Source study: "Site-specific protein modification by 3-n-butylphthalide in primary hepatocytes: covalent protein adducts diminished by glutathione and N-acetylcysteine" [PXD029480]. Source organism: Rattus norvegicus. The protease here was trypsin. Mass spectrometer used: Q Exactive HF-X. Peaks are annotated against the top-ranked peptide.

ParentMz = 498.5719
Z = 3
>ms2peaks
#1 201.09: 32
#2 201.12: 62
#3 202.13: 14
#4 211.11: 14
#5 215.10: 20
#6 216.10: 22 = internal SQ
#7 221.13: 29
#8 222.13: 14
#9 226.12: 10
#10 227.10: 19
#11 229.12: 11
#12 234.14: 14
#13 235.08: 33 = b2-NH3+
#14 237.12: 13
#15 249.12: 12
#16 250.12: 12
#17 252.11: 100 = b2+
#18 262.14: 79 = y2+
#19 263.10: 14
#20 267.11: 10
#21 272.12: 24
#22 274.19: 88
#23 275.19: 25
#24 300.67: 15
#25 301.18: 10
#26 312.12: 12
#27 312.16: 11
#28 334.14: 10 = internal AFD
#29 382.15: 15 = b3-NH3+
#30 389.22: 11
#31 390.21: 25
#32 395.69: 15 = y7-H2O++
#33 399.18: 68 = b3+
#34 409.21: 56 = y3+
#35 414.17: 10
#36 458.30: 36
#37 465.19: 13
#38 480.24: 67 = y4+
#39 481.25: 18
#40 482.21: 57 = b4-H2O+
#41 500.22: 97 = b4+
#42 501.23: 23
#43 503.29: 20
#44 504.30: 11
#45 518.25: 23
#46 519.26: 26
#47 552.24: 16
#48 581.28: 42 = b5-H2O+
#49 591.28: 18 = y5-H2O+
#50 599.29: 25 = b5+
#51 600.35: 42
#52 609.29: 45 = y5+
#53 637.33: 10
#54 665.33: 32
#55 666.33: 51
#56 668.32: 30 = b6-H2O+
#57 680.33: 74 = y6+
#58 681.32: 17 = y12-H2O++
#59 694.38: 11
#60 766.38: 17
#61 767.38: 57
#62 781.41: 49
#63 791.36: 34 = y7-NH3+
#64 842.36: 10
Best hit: NHFTVSQAEAFDK (99%)
PTMs: none
Molecular formula: C66H96N18O22
Calculated mass: 1492.6947 Da
Backbone bonds with an ion: 9 of 12
Stretches of unproven order: N1-H2, S6-Q7, D12-K13